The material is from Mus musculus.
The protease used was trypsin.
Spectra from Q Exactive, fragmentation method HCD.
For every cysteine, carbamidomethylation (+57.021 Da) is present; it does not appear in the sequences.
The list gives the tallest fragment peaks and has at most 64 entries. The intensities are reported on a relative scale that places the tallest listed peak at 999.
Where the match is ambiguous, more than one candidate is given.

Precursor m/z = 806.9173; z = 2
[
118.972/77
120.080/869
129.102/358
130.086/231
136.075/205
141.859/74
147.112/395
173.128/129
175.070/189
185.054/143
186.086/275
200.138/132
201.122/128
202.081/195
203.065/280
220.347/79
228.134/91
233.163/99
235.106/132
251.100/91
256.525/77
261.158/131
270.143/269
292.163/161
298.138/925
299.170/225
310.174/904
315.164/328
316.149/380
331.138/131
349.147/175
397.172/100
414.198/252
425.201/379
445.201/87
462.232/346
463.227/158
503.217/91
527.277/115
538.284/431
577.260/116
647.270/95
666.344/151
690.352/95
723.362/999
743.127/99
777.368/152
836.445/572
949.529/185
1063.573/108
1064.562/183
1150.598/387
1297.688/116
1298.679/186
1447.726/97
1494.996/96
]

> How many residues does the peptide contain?
It contains 14 residues.

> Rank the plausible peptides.
DSIFSNLIGQLDYK
Assignment confidence: almost certain, 99%

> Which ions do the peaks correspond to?
120.080,F immonium
129.102,y1-H2O
130.086,y1-NH3
136.075,Y immonium
147.112,y1
173.128,SI-CO internal
175.070,a2
185.054,b2-H2O
186.086,GQ internal
200.138,NL-CO internal
201.122,SI internal
202.081,SN internal
203.065,b2
228.134,NL internal
233.163,IF-CO internal
235.106,FS internal
261.158,IF internal
292.163,y2-H2O
298.138,b3-H2O
299.170,IGQ internal
310.174,y2
315.164,SNL internal
316.149,b3
331.138,FSN-H2O internal
349.147,FSN internal
414.198,GQLD internal
425.201,y3
445.201,b4-H2O
462.232,IFSN internal
538.284,y4
647.270,b6-NH3
666.344,y5
723.362,y6
777.368,b7
836.445,y7
949.529,y8
1063.573,y9
1150.598,y10

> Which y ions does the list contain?
y1, y2, y3, y4, y5, y6, y7, y8, y9 and y10.